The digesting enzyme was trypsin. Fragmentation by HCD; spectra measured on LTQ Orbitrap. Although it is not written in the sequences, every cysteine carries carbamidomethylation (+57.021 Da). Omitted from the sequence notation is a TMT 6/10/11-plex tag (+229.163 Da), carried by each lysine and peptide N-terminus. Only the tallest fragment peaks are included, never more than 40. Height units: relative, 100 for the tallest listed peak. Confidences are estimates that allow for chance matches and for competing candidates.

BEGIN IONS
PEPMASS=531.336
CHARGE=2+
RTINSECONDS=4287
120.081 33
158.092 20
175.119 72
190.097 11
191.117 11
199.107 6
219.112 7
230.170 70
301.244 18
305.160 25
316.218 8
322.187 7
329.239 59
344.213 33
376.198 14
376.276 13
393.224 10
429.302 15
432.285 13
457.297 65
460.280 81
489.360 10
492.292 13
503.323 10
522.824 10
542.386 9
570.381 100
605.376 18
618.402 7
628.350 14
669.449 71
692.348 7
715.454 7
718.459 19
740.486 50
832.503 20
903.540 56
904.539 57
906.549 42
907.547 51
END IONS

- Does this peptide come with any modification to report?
  No, nothing to report.

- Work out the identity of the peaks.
  y1+ +R = 175.119, y2+ +F = 322.187, y3+ +A = 393.224, y4+ +V = 492.292, y5+ +L = 605.376, y6+ +L = 718.459, b1+ +N = 344.213, b2+ +L = 457.297, b3+ +L = 570.381, b4+ +V = 669.449, b5+ +A = 740.486, y1-NH3+ = 158.092, y2-NH3+ = 305.160, y3-NH3+ = 376.198, a1+ = 316.218, a2+ = 429.302, a3+ = 542.386, precursor-NH3++ = 522.824, int AF-CO = 191.117, int AF = 219.112, immonium F = 120.081, cleaved tag = 230.170

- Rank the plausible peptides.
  {"NLLVAFR": "very strong, 99%"}

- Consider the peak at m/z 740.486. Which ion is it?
  You are looking at b5+ at m/z 740.486, which corresponds to the first 5 residues (NLLVA), charge 1+.